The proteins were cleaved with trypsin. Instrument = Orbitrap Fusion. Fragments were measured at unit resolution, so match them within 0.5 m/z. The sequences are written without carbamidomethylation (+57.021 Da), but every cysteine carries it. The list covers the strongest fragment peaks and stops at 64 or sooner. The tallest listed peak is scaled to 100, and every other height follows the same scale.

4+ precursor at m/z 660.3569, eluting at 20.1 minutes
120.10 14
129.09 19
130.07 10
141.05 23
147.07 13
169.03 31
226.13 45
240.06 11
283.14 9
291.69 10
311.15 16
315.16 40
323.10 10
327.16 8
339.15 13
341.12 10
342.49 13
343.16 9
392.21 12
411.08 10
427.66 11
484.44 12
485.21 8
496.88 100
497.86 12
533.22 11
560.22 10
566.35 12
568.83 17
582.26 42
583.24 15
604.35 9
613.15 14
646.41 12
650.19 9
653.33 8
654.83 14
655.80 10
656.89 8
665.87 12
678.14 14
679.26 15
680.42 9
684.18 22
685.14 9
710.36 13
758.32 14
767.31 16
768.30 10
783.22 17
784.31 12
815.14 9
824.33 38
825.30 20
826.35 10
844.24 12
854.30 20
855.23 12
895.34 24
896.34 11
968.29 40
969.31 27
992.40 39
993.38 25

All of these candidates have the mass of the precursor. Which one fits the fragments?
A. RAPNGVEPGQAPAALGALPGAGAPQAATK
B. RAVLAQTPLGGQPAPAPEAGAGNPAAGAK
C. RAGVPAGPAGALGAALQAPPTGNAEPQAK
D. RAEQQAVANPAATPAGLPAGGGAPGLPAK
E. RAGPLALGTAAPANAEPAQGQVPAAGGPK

D
How many b and y ions match? 4 for A, 7 for B, 3 for C, 27 for D and 5 for E.

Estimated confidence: secure
Assigned peaks: 147.07 [y(1)] | 291.69 [y(6)²⁺] | 315.16 [y(3)] | 327.16 [y(7)²⁺] | 342.49 [b(6)²⁺] | 392.21 [b(7)²⁺] | 411.08 [y(4)-NH3] | 427.66 [b(8)²⁺] | 496.88 [y(12)²⁺] | 533.22 [b(10)²⁺] | 568.83 [b(11)²⁺] | 582.26 [y(6)] | 583.24 [y(6) isotope] | 604.35 [b(12)²⁺] | 613.15 [b(5)] | 653.33 [y(7)] | 654.83 [b(13)²⁺] | 665.87 [y(16)²⁺] | 684.18 [b(6)] | 685.14 [b(6) isotope] | 710.36 [y(8)] | 767.31 [y(9)] | 768.30 [y(9) isotope] | 783.22 [b(7)] | 824.33 [y(10)] | 825.30 [y(10) isotope] | 854.30 [b(8)] | 855.23 [b(8) isotope] | 895.34 [y(11)] | 896.34 [y(11) isotope] | 968.29 [b(9)] | 969.31 [b(9) isotope] | 992.40 [y(12)]